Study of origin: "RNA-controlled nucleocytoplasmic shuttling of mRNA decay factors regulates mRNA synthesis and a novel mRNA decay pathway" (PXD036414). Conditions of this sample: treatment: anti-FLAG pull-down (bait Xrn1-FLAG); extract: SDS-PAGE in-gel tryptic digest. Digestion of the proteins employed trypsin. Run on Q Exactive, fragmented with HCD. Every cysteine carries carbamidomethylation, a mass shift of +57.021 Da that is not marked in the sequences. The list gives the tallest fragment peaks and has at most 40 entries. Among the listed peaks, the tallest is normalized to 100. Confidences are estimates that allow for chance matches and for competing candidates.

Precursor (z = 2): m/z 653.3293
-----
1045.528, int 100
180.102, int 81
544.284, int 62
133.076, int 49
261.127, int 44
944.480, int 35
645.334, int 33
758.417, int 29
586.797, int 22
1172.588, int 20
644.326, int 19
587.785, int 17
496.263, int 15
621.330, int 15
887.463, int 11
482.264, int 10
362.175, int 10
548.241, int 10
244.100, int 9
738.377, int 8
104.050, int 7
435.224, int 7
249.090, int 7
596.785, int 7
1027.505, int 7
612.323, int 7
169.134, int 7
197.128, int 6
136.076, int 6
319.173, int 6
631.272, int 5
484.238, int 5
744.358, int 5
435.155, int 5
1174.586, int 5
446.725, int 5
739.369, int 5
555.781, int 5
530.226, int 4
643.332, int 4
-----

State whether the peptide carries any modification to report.
Yes, specifically oxidation on M2.

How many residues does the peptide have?
12 residues.

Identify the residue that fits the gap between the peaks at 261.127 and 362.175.
Delta = 101.048; match: threonine (T) (residue mass 101.048).

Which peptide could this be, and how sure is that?
IM(ox)TGELTPQSGR
How sure: high

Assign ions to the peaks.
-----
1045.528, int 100 y10
180.102, int 81 none
544.284, int 62 y5
133.076, int 49 none
261.127, int 44 b2
944.480, int 35 y9
645.334, int 33 y6
758.417, int 29 y7
586.797, int 22 none
1172.588, int 20 none
644.326, int 19 precursor-18^2
587.785, int 17 y11-18^2
496.263, int 15 none
621.330, int 15 precursor-64^2
887.463, int 11 y8
482.264, int 10 none
362.175, int 10 b3
548.241, int 10 b5
244.100, int 9 none
738.377, int 8 none
104.050, int 7 none
435.224, int 7 y8-18^2
249.090, int 7 internal M(ox)T
596.785, int 7 y11^2
1027.505, int 7 none
612.323, int 7 none
169.134, int 7 none
197.128, int 6 b2-64
136.076, int 6 none
319.173, int 6 y3
631.272, int 5 none
484.238, int 5 b5-64
744.358, int 5 b7-18
435.155, int 5 internal M(ox)TGE
1174.586, int 5 none
446.725, int 5 none
739.369, int 5 none
555.781, int 5 none
530.226, int 4 b5-18
643.332, int 4 none
-----

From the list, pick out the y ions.
y3, y5, y6, y7, y8, y9, y10 and y11.

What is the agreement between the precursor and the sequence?
Theoretical m/z 653.3270; mass error +3.5 ppm.